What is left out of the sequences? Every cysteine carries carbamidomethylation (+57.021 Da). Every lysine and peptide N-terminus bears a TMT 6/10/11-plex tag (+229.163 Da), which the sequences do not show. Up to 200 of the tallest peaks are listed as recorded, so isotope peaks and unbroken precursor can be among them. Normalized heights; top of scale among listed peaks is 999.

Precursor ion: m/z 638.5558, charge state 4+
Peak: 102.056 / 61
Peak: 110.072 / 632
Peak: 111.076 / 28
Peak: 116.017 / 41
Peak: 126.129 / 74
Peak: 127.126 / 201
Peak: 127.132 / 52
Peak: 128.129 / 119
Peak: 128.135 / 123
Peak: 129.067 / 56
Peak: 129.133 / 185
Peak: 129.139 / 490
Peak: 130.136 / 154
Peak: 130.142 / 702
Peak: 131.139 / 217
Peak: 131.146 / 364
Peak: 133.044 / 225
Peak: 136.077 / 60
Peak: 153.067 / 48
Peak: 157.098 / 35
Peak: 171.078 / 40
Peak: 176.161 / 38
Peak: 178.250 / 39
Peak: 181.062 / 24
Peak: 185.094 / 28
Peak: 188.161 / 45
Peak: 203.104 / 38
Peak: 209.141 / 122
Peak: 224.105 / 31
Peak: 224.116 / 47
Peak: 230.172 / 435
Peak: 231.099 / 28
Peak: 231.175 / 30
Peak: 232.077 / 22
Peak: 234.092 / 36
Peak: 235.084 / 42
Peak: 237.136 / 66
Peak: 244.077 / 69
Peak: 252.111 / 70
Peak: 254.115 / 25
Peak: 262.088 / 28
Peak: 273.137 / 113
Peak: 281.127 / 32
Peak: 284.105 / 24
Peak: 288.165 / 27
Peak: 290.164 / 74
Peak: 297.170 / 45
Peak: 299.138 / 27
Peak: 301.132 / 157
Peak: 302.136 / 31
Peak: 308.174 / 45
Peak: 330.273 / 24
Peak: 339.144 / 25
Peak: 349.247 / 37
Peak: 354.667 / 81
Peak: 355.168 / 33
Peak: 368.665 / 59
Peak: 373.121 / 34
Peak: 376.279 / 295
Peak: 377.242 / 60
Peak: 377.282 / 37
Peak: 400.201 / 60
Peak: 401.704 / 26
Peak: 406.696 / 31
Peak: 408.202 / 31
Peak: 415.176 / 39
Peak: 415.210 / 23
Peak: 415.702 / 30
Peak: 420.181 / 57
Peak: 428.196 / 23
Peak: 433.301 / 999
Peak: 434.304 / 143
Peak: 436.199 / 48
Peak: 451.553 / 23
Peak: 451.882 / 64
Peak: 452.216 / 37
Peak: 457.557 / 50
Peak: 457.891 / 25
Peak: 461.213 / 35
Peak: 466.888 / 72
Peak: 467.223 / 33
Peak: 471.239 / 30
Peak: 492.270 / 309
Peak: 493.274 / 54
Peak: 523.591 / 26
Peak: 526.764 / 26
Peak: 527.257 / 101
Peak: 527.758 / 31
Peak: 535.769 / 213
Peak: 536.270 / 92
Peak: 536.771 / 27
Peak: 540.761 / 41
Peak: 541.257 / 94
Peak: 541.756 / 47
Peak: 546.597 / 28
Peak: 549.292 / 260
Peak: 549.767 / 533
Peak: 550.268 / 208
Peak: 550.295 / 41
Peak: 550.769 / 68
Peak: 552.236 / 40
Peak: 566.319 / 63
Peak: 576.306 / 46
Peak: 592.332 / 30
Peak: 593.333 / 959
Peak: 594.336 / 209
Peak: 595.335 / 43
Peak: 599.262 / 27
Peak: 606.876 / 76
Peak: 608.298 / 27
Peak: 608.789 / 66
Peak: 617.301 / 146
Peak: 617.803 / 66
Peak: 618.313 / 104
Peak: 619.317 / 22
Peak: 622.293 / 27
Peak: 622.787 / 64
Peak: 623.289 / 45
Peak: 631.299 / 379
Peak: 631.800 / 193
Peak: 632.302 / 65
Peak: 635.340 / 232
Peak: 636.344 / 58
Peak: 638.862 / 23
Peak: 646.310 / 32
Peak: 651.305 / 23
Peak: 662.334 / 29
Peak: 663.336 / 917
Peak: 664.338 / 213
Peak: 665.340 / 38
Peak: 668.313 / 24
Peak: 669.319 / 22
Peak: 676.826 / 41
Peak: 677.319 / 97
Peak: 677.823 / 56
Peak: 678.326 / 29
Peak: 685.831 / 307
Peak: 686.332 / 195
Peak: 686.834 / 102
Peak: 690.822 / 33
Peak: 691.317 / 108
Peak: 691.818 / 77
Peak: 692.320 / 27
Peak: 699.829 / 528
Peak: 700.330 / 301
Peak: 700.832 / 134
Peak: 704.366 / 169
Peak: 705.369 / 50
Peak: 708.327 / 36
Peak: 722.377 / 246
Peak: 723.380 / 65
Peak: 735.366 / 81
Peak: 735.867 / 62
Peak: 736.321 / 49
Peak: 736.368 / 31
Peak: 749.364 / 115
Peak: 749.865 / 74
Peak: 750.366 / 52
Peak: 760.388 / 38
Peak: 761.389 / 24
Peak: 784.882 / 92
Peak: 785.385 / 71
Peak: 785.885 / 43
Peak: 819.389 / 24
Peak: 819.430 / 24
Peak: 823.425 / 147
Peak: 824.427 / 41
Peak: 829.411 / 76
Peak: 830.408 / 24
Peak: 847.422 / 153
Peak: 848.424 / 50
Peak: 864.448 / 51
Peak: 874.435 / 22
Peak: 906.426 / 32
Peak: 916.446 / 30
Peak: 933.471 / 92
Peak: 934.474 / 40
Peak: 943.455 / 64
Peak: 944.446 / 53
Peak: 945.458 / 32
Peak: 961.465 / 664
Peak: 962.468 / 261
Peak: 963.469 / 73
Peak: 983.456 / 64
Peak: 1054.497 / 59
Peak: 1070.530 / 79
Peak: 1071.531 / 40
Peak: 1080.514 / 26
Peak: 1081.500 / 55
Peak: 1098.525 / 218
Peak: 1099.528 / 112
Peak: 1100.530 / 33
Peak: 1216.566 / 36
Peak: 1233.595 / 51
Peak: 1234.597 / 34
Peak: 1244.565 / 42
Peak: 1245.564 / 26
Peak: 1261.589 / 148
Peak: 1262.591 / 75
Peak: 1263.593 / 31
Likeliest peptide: FDGNPSNHYHVACTECGK, 99%
PTMs: only the fixed ones; Precursor mass error: +6.1 ppm; Explained intensity: 83%; Bond coverage: 17 of 17; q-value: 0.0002; Residues the ladder does not order: none
Fragment ions:
  376.279 y1
  433.301 y2
  593.333 y3
  297.170 y3++
  722.377 y4
  823.425 y5
  983.456 y6
  1054.497 y7
  668.313 y15+++
  377.242 b1
  492.270 b2
  549.292 b3
  663.336 b4
  760.388 b5
  847.422 b6
  961.465 b7
  1098.525 b8
  549.767 b8++
  1261.589 b9
  631.299 b9++
  699.829 b10++
  466.888 b10+++
  749.364 b11++
  784.882 b12++
  523.591 b12+++
  576.306 y3-NH3
  704.366 y4-H2O
  646.310 b4-NH3
  829.411 b6-H2O
  943.455 b7-H2O
  944.446 b7-NH3
  1080.514 b8-H2O
  1081.500 b8-NH3
  540.761 b8-H2O++
  541.257 b8-NH3++
  1244.565 b9-NH3
  622.293 b9-H2O++
  622.787 b9-NH3++
  690.822 b10-H2O++
  691.317 b10-NH3++
  906.426 b14-H2O++
  349.247 a1
  635.340 a4
  819.430 a6
  933.471 a7
  1070.530 a8
  1233.595 a9
  157.098 internal PS-CO
  185.094 internal PS
  203.104 internal TE-CO
  209.141 internal HV-CO
  224.116 internal NH-CO
  231.099 internal TE
  232.077 internal AC
  234.092 internal CT-CO
  237.136 internal HV
  244.077 internal CT-H2O
  252.111 internal NH
  262.088 internal CT
  273.137 internal HY-CO
  281.127 internal NPS-H2O
  299.138 internal NPS
  301.132 internal HY
  308.174 internal HVA
  339.144 internal SNH
  400.201 internal YHV
  415.176 internal NHY
  436.199 internal PSNH
  471.239 internal YHVA
  552.236 internal NHYH
  599.262 internal PSNHY
  736.321 internal PSNHYH
  102.056 Imm-E
  110.072 Imm-H
  133.044 Imm-C(cam)
  136.077 Imm-Y
  230.172 intact tag
  126.129 tag reporter
  127.126 tag reporter
  127.132 tag reporter
  128.129 tag reporter
  128.135 tag reporter
  129.133 tag reporter
  129.139 tag reporter
  130.136 tag reporter
  130.142 tag reporter
  131.139 tag reporter
  131.146 tag reporter
  111.076 Imm-H isotope
  231.175 intact tag isotope
  302.136 internal HY isotope
  377.282 y1 isotope
  434.304 y2 isotope
  467.223 b10+++ isotope
  493.274 b2 isotope
  541.756 b8-NH3++ isotope
  550.268 b8++ isotope
  550.295 b3 isotope
  550.769 b8++ 2nd isotope
  594.336 y3 isotope
  595.335 y3 2nd isotope
  623.289 b9-NH3++ isotope
  631.800 b9++ isotope
  632.302 b9++ 2nd isotope
  636.344 a4 isotope
  664.338 b4 isotope
  665.340 b4 2nd isotope
  691.818 b10-NH3++ isotope
  692.320 b10-NH3++ 2nd isotope
  700.330 b10++ isotope
  700.832 b10++ 2nd isotope
  705.369 y4-H2O isotope
  723.380 y4 isotope
  749.865 b11++ isotope
  750.366 b11++ 2nd isotope
  761.389 b5 isotope
  785.385 b12++ isotope
  785.885 b12++ 2nd isotope
  824.427 y5 isotope
  830.408 b6-H2O isotope
  848.424 b6 isotope
  934.474 a7 isotope
  962.468 b7 isotope
  963.469 b7 2nd isotope
  1071.531 a8 isotope
  1099.528 b8 isotope
  1100.530 b8 2nd isotope
  1234.597 a9 isotope
  1245.564 b9-NH3 isotope
  1262.591 b9 isotope
  1263.593 b9 2nd isotope

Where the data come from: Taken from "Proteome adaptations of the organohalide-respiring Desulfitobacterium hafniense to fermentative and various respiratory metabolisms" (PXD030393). The specimen is from Desulfitobacterium hafniense DCB-2. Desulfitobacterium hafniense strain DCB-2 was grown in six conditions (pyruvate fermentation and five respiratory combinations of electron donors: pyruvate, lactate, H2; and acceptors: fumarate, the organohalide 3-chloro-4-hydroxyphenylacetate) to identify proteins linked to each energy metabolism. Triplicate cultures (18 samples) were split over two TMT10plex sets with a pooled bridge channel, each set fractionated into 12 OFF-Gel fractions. Experimental condition: strain: DCB-2; material: cells; extract: OFF-Gel peptide fraction; fraction: 07. Protease: trypsin. Setup: Orbitrap Fusion Lumos, HCD.